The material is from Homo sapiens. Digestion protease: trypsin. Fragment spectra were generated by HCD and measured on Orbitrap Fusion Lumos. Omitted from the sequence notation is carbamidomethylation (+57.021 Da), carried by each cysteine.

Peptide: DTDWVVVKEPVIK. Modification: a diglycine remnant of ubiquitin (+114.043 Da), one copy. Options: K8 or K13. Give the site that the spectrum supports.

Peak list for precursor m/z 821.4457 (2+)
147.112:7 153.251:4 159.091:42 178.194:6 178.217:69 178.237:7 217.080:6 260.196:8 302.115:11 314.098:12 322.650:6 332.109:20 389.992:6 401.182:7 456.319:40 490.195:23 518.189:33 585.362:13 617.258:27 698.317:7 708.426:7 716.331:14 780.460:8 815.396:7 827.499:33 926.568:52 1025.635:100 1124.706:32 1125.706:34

The residue carrying it is K8: DTDWVVVK[+114.0429]EPVIK. The ion evidence from y2 at 260.196, y4 at 456.319 and y5 at 585.362 matches a modified K8 and not a modification on K13.

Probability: 0.99
Assignments:
147.11  y1
159.09  immonium W
217.08  b2
260.20  y2
302.12  int. DW
314.10  b3-H2O
332.11  b3
401.18  int. DWV
456.32  y4
490.20  a4
518.19  b4
585.36  y5
617.26  b5
698.32  b6-H2O
716.33  b6
815.40  b7
827.50  y6
926.57  y7
1025.64  y8
1124.71  y9
1125.71  y9 M+1